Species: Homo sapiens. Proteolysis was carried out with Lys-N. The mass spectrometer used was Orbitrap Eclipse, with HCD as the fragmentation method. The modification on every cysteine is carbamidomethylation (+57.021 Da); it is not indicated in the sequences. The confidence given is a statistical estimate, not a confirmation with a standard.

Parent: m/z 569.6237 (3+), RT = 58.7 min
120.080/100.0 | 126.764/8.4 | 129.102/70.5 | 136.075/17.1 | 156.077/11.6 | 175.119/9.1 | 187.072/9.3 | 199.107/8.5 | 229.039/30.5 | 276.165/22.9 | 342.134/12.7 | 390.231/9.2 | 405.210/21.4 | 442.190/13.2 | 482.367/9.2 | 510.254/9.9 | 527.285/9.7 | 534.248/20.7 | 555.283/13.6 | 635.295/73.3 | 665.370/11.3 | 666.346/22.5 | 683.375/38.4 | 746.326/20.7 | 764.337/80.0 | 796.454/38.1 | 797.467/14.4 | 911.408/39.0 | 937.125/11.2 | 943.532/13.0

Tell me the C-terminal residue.
Arginine [R].

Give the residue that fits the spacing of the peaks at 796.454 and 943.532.
Observed difference: 147.078. Matching residue: phenylalanine (F). Residue mass: 147.068.

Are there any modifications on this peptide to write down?
No, there is none to report.

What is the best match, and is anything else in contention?
1. KLPETNLFETEETR (confidence 0.99)

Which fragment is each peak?
Imm-F 120.080, y6 764.337, y5 635.295, y7 911.408, b6 683.375, b7 796.454, y2 276.165, b6-NH3 666.346, y3 405.210, y6-H2O 746.326, y4 534.248, internal-PETN 442.190, b8 943.532, b6-H2O 665.370, y1 175.119

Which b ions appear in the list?
b6, b7 and b8.

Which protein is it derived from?
Lysine--tRNA ligase (KARS1, Q15046), residues 407 to 420.